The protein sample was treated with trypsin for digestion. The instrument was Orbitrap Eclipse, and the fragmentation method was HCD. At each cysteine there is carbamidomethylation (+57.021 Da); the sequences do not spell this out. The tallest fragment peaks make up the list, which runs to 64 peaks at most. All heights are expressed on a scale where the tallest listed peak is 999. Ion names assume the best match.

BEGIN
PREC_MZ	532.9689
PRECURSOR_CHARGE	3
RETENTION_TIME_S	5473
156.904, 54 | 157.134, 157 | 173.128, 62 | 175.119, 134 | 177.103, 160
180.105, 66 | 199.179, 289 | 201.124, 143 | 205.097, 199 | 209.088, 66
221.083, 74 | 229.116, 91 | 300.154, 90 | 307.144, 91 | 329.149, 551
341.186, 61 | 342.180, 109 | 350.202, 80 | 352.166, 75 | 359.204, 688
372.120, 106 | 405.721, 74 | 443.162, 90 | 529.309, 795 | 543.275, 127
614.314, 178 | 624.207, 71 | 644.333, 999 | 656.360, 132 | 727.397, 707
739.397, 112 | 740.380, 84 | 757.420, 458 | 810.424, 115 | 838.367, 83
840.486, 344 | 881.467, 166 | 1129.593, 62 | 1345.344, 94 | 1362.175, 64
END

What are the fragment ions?
y1 (175.12); y3 (359.20); y3^2+ (180.11); y5 (529.31); y6 (644.33); y7 (757.42); b2 (229.12); b5 (543.28); b6 (656.36); b7 (727.40); b8 (840.49); y3-NH3 (342.18); a2 (201.12); int(DAI) (300.15)

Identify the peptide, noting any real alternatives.
  LDKDAIAILDGIPSR	0.99